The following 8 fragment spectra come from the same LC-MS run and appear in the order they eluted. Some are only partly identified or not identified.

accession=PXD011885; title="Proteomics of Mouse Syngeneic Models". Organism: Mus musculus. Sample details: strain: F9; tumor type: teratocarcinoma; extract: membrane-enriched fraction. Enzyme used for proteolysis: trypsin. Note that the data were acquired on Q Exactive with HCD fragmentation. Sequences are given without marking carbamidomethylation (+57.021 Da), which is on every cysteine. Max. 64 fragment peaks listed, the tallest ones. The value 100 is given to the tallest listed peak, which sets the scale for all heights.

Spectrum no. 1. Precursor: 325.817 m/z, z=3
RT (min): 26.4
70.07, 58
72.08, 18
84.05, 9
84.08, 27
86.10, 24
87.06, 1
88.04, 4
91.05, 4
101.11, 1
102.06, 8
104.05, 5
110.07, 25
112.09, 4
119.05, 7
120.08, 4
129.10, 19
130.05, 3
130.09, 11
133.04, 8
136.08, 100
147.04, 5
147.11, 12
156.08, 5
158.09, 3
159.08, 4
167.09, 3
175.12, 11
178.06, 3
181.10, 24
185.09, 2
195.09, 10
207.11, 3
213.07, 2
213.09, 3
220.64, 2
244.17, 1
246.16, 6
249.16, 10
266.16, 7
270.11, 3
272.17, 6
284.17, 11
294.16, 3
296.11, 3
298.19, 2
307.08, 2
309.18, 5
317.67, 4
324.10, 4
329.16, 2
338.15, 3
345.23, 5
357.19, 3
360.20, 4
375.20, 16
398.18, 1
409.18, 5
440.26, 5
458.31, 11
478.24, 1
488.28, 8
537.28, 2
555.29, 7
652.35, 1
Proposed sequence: YCPDGVHK - very strong
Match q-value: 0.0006
Assignments:
147.11 y1
284.17 y2
440.26 y4
220.64 y4^2+
555.29 y5
652.35 y6
324.10 b2
129.10 y1-H2O
130.09 y1-NH3
266.16 y2-H2O
537.28 y5-H2O
317.67 y6-H2O^2+
398.18 y7-NH3^2+
296.11 a2
185.09 PD-CO internal
213.09 PD internal
270.11 PDG internal
294.16 GVH internal
409.18 DGVH internal
70.07 P immonium
72.08 V immonium
84.08 K-NH3 immonium
88.04 D immonium
101.11 K immonium
110.07 H immonium
133.04 C(cam) immonium
136.08 Y immonium

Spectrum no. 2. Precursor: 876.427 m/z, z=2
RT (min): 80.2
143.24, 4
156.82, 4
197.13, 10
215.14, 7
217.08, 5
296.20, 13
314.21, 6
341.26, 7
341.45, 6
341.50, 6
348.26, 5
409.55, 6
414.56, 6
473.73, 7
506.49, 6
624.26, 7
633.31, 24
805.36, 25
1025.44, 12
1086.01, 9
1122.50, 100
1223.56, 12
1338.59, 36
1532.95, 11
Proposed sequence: LTVVDTPGYGDAINCR at M+1 - strong
Assignments:
633.31 y5
805.36 y7
1025.44 y9
1122.50 y10
1338.59 y12
215.14 b2
314.21 b3
197.13 b2-H2O
296.20 b3-H2O
217.08 DT internal

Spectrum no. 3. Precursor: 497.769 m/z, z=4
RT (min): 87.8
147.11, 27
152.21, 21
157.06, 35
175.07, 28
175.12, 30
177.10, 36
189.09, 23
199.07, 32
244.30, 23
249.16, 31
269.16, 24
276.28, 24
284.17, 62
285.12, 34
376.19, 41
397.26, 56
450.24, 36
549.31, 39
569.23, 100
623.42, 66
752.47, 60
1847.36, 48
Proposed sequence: SDTHQPIAASEVELILHK - strong
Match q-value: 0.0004
Assignments:
147.11 y1
284.17 y2
397.26 y3
623.42 y5
752.47 y6
569.23 b5
285.12 b5^2+
175.07 a2

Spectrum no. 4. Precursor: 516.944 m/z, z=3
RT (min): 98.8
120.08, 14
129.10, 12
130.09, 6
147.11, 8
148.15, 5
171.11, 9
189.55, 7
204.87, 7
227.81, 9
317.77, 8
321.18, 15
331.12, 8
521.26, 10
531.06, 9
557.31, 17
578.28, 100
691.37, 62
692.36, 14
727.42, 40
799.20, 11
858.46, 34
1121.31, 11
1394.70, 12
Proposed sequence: KEWLLGMLGAESSK - very strong
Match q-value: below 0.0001
Assignments:
147.11 y1
321.18 y3
521.26 y5
578.28 y6
691.37 y7
557.31 b4
727.42 b6
858.46 b7
129.10 y1-H2O
130.09 y1-NH3
171.11 LG internal

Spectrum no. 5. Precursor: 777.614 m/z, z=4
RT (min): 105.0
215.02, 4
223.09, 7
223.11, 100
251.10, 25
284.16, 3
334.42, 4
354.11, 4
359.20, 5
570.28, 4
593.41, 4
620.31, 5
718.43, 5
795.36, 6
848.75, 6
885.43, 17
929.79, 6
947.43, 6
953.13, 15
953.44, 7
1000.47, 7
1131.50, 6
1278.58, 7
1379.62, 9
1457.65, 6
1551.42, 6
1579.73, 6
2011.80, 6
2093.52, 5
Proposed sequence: SYADQSTLHAEDPLSLTFMDQHNFSPR - strong
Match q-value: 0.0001
Assignments:
359.20 y3
620.31 y5
885.43 y7
1000.47 y8
1131.50 y9
1278.58 y10
1379.62 y11
1579.73 y13
953.13 y25^3+
251.10 b2
223.11 a2

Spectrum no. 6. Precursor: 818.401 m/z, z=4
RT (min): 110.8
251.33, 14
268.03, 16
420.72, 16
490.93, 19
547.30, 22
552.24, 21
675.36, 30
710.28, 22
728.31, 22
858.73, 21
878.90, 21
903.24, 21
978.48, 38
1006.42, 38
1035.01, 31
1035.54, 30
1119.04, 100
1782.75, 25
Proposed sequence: DHAFTSSPYPVILSLENHCGLEQQAVMAR - weak
Assignments:
547.30 y5
675.36 y6
978.48 y17^2+
1006.42 b9
552.24 b10^2+
728.31 b7-H2O

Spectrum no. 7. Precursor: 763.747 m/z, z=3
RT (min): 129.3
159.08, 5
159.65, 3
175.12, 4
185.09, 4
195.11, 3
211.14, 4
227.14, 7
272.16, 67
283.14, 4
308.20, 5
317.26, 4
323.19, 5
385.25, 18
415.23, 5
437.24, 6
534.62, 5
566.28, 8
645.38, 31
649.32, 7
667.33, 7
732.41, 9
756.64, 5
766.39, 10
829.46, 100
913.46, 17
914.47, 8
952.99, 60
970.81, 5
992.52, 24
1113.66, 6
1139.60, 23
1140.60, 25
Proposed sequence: SALIPPLEETVFYPSPYPIR - strong
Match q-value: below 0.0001
Assignments:
175.12 y1
645.38 y5
323.19 y5^2+
732.41 y6
829.46 y7
415.23 y7^2+
992.52 y8
1139.60 y9
952.99 y16^2+
159.08 b2
272.16 b3
385.25 b4
185.09 PS internal
195.11 PP internal
211.14 IP internal
308.20 IPP internal
437.24 PPLE internal
566.28 PPLEE internal
667.33 PPLEET internal
1140.60 y9 isotope

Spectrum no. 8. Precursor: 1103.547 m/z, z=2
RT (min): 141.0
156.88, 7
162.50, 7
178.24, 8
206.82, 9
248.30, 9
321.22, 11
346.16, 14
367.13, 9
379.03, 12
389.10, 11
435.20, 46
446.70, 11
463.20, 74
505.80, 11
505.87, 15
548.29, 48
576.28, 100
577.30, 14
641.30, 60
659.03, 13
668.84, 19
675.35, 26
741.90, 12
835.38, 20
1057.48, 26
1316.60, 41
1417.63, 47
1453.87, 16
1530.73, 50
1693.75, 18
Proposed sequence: [Acetyl]-MERPPFCQSELLKLACGK - weak
Assignments:
435.20 y4
548.29 y5
1417.63 b11
1530.73 b12